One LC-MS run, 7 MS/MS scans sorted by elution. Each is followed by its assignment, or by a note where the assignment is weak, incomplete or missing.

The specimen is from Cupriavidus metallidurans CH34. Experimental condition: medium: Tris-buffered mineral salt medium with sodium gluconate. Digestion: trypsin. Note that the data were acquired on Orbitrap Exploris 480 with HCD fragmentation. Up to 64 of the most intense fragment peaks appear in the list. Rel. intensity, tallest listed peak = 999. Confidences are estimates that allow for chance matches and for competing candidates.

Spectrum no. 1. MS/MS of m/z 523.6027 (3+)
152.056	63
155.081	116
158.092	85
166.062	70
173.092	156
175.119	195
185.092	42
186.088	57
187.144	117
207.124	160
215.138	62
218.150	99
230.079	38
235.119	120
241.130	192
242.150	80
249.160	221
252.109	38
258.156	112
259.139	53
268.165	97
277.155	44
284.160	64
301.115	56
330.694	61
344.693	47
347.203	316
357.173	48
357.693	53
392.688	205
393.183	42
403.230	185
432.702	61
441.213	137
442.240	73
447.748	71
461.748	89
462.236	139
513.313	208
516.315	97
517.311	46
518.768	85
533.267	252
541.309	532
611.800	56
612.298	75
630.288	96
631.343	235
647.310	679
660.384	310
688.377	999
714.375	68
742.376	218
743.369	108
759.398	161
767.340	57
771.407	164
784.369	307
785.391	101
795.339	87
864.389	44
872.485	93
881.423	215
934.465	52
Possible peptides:
#1 TRPSVFPHNADATR | 0.99
PTMs: none
Explained intensity: 68%
Stretches of unproven order: T1-R2, P3-S4, A10-D11, A12-T13
Peak identities:
ion	m/z
int AT-H2O	155.081
y1-NH3	158.092
int AT	173.092
y1	175.119
int PS	185.092
int NA	186.088
int PH-CO	207.124
int PH	235.119
b2-NH3	241.130
int HN	252.109
b2	258.156
y2-NH3	259.139
int PSV	284.160
int NAD	301.115
b6(2+)	344.693
y3	347.203
y7(2+)	392.688
y8-NH3(2+)	432.702
y8(2+)	441.213
b4	442.240
b8(2+)	461.748
a5	513.313
b9(2+)	518.768
y5	533.267
b5	541.309
b11(2+)	611.800
b11(2+) M+1	612.298
y6-NH3	630.288
y6	647.310
a6	660.384
b6	688.377
y7-NH3	767.340
y7	784.369
y8-NH3	864.389
y8	881.423

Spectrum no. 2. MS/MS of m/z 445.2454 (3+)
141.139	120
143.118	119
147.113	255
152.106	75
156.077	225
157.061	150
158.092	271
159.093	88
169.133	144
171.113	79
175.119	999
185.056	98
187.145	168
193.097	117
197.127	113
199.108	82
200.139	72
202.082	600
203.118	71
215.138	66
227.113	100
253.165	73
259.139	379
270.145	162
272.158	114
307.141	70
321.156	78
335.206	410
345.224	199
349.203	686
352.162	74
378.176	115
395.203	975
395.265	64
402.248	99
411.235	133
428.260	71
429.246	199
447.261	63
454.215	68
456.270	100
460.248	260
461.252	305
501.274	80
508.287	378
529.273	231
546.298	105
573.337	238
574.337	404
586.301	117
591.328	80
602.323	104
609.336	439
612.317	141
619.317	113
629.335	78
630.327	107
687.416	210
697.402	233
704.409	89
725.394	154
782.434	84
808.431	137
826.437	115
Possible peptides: none found

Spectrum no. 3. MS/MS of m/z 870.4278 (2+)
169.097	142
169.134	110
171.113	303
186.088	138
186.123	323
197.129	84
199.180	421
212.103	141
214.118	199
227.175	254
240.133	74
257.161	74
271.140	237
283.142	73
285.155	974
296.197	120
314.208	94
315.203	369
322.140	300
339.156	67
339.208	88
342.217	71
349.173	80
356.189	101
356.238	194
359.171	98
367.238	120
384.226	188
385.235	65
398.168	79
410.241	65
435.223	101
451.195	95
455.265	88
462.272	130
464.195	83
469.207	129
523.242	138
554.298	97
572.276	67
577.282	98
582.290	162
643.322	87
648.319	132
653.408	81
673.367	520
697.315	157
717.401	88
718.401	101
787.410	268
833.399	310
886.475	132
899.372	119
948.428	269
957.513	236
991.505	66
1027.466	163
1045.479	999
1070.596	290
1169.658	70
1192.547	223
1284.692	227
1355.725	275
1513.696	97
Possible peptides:
#1 LISAYFPN[+0.9840]GQALDSDK | 0.99
PTMs: deamidation on N8
Explained intensity: 36%
Stretches of unproven order: A4-Y5, G9-Q10, S14-K16
Peak identities:
ion	m/z
a2	199.180
b2	227.175
b3-H2O	296.197
b3	314.208
int SAY	322.140
y3	349.173
b4-H2O	367.238
int PN[+0.9840]GQ	398.168
int ISAY	435.223
y4	464.195
int SAYF	469.207
y10(2+)	523.242
y5	577.282
int PN[+0.9840]GQAL	582.290
y6	648.319
y8	833.399
y9	948.428
y10-H2O	1027.466
y10	1045.479
y11	1192.547

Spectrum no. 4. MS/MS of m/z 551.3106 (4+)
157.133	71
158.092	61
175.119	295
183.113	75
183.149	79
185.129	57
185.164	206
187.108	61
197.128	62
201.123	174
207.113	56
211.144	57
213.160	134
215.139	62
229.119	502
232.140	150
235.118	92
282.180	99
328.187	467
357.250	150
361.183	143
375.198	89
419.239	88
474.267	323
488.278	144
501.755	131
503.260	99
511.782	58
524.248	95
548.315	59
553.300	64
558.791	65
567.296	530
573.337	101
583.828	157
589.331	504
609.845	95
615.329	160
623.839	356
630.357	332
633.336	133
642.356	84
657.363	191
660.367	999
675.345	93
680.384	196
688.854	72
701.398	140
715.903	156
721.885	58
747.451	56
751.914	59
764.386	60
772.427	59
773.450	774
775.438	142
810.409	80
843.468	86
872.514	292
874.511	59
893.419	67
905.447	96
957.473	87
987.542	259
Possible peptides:
#1 KPIAAVC[+57.0215]HGAQLLAAAGVLEGR | 0.99
PTMs: carbamidomethylation on C7
Explained intensity: 33%
Stretches of unproven order: K1-C7, H8-A10
Peak identities:
ion	m/z
y1-NH3	158.092
y1	175.119
b4-NH3(2+)	197.128
y2	232.140
b6-NH3(2+)	282.180
y3	361.183
y4	474.267
y15(3+)	488.278
b10(2+)	503.260
b11-NH3(2+)	558.791
b11(2+)	567.296
y5	573.337
b12-NH3(2+)	615.329
b12(2+)	623.839
y6	630.357
b13(2+)	680.384
y7	701.398
b14(2+)	715.903
y8	772.427
y9	843.468

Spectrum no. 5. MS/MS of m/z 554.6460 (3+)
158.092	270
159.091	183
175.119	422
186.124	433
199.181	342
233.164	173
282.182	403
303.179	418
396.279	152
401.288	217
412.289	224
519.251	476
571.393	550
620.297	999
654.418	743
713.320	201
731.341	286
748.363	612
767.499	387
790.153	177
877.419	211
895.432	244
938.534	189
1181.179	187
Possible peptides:
#1 [+57.0215]-LKILEIFQTSEQR | 0.50
#2 LK[+57.0215]ILEIFQTSEQR | 0.25
Peak identities (top candidate):
ion	m/z
y1-NH3	158.092
y1	175.119
b2-NH3	282.182
y2	303.179
b3	412.289
y4	519.251
y5	620.297
b5	654.418
y6-NH3	731.341
y6	748.363
b6	767.499
y7-H2O	877.419
y7	895.432

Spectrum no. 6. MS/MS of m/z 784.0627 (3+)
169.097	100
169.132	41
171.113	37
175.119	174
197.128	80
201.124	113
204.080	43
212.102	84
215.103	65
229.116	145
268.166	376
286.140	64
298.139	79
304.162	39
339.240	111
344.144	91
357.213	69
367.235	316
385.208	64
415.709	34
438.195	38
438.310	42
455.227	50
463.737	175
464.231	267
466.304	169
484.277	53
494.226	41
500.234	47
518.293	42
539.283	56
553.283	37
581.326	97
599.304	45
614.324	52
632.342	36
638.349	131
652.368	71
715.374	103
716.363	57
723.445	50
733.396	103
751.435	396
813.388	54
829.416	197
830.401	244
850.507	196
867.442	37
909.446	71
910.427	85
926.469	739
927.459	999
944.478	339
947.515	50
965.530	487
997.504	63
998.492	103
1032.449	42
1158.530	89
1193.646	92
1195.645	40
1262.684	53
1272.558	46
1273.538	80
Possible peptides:
#1 VPAVVNGLVDLDC[+57.0215]APN[-17.0265]TNTLER | 0.70
Peak identities:
ion	m/z
int PA	169.097
a2	169.132
int AV	171.113
y1	175.119
b2	197.128
int VD	215.103
b3	268.166
y2	304.162
a4	339.240
int DLD	344.144
b4	367.235
int GLVD	385.208
y7(2+)	415.709
a5	438.310
y8-H2O(2+)	455.227
y8(2+)	464.231
b5	466.304
y4	518.293
y5-H2O	614.324
y5	632.342
y6-H2O	715.374
y6-NH3	716.363
y6	733.396
y7	830.401
y8-H2O	909.446
y8-NH3	910.427
y8	927.459
b10-NH3	947.515
y9	998.492
y10	1158.530
y11	1273.538

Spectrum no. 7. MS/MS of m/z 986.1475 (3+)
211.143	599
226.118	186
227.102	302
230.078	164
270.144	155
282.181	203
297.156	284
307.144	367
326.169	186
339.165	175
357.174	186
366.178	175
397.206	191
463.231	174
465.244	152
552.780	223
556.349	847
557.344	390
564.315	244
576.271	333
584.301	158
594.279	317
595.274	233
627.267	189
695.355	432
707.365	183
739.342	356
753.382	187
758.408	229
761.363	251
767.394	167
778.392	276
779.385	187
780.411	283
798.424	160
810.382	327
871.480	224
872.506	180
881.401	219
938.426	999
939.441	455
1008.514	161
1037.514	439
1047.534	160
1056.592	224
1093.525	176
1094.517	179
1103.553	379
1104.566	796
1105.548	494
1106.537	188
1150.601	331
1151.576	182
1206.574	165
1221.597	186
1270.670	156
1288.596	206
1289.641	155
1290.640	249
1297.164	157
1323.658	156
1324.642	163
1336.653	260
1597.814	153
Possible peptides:
#1 N[+0.9840]HLVVMPDADLDQAVDALVGAAYGSAGER selected as M+1 | 0.90
PTMs: deamidation on N1
Explained intensity: 28%
Stretches of unproven order: N1-L3, P7-L11, D12-V15, D16-A17, G24-R29
Peak identities:
ion	m/z
b3	366.178
b4	465.244
b5	564.315
y6	576.271
b11-NH3(2+)	595.274
int PDADLD	627.267
b6	695.355
y7	739.342
y8	810.382
y9	881.401
y10	938.426
y11	1037.514
y12	1150.601
b11	1206.574
y14	1336.653